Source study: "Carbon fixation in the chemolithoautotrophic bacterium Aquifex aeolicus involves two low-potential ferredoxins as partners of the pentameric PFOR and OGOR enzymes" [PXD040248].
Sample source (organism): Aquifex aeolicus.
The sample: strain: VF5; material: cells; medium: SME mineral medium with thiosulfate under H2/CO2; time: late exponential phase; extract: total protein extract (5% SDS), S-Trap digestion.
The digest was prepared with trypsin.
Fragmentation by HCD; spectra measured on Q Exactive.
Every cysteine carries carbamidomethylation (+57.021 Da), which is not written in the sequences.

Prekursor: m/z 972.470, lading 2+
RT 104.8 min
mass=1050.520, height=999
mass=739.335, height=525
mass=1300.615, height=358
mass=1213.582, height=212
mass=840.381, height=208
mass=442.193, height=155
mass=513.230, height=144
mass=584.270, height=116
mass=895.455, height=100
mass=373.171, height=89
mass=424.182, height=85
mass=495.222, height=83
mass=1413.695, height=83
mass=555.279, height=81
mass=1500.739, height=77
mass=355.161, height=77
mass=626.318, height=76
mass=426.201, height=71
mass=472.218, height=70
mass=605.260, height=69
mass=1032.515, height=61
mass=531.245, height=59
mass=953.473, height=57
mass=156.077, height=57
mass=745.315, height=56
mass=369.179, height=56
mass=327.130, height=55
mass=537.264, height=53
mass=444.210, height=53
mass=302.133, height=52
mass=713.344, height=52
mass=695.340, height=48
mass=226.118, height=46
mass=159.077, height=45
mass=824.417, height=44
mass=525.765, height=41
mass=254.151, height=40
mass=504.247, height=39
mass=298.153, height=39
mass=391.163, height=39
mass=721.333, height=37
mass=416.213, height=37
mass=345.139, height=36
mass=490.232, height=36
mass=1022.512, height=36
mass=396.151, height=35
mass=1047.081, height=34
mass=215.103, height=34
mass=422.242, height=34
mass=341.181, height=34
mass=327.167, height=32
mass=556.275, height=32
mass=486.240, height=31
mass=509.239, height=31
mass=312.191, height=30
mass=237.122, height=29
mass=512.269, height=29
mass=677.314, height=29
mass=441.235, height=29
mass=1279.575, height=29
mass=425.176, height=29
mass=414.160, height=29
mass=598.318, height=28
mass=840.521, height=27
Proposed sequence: ASVDASISYPITPQSEAAH
Certainty: confident, 99%
PTMs: none
Molecular formula: C84H130N22O31
Bonds covered: 12 of 18
Taxon: Aquifex aeolicus
Observed mass: 1942.925 Da
Cleavage: one end was not made by the enzyme
Residues whose order the peaks leave open: A1-S2, V3-D4, P13-E16
Peak identities:
mass=1050.520, height=999 [y10]
mass=739.335, height=525 [y7]
mass=1300.615, height=358 [y12]
mass=1213.582, height=212 [y11]
mass=840.381, height=208 [y8]
mass=442.193, height=155 [PQSE internal]
mass=513.230, height=144 [b6-H2O]
mass=584.270, height=116 [PQSEAA internal]
mass=895.455, height=100 [unknown]
mass=373.171, height=89 [b4]
mass=424.182, height=85 [unknown]
mass=495.222, height=83 [unknown]
mass=1413.695, height=83 [y13]
mass=555.279, height=81 [unknown]
mass=1500.739, height=77 [y14]
mass=355.161, height=77 [b4-H2O]
mass=626.318, height=76 [b7-H2O]
mass=426.201, height=71 [b5-H2O]
mass=472.218, height=70 [unknown]
mass=605.260, height=69 [unknown]
mass=1032.515, height=61 [y10-H2O]
mass=531.245, height=59 [b6]
mass=953.473, height=57 [y9]
mass=156.077, height=57 [y1]
mass=745.315, height=56 [unknown]
mass=369.179, height=56 [unknown]
mass=327.130, height=55 [QSE-H2O internal]
mass=537.264, height=53 [unknown]
mass=444.210, height=53 [b5]
mass=302.133, height=52 [SVD internal]
mass=713.344, height=52 [b8-H2O]
mass=695.340, height=48 [unknown]
mass=226.118, height=46 [PQ internal]
mass=159.077, height=45 [b2]
mass=824.417, height=44 [unknown]
mass=525.765, height=41 [y10++]
mass=254.151, height=40 [unknown]
mass=504.247, height=39 [unknown]
mass=298.153, height=39 [y3]
mass=391.163, height=39 [unknown]
mass=721.333, height=37 [y7-H2O]
mass=416.213, height=37 [a5]
mass=345.139, height=36 [QSE internal]
mass=490.232, height=36 [unknown]
mass=1022.512, height=36 [unknown]
mass=396.151, height=35 [unknown]
mass=1047.081, height=34 [unknown]
mass=215.103, height=34 [VD internal]
mass=422.242, height=34 [unknown]
mass=341.181, height=34 [unknown]
mass=327.167, height=32 [TPQ internal]
mass=556.275, height=32 [unknown]
mass=486.240, height=31 [unknown]
mass=509.239, height=31 [unknown]
mass=312.191, height=30 [PIT internal]
mass=237.122, height=29 [unknown]
mass=512.269, height=29 [unknown]
mass=677.314, height=29 [unknown]
mass=441.235, height=29 [unknown]
mass=1279.575, height=29 [unknown]
mass=425.176, height=29 [unknown]
mass=414.160, height=29 [unknown]
mass=598.318, height=28 [unknown]
mass=840.521, height=27 [unknown]